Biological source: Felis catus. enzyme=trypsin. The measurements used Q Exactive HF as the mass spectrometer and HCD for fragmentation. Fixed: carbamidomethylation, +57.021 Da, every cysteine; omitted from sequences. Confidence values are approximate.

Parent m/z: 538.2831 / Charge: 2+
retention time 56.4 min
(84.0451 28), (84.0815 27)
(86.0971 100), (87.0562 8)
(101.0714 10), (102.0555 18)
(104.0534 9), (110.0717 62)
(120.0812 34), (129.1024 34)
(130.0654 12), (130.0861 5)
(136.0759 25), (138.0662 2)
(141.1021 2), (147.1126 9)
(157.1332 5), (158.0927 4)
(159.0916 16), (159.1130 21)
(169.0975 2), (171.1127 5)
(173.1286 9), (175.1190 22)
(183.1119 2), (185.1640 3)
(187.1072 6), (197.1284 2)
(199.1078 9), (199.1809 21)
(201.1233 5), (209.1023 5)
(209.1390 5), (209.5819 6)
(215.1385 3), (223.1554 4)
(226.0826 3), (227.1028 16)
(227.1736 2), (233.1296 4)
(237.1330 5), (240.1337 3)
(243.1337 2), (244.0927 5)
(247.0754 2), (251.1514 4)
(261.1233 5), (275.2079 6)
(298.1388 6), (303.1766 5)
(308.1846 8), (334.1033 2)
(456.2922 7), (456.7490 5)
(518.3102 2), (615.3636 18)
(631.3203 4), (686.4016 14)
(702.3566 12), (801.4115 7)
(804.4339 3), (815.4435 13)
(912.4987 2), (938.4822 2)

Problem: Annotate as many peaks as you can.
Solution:
- y1 +R, 175.1190
- y4 +PFV, 518.3102
- y5 +P, 615.3636
- y5^2, 308.1846
- y6 +A, 686.4016
- y7 +E, 815.4435
- y8 +P, 912.4987
- y8^2, 456.7490
- b2 +YP, 261.1233
- y1-NH3, 158.0927
- a2, 233.1296
- int. PEA, 298.1388
- imm E-H2O, 84.0451
- imm E, 102.0555
- imm F, 120.0812
- imm Y, 136.0759

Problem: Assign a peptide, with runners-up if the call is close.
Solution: YPEAPPFVR (prob. 0.99)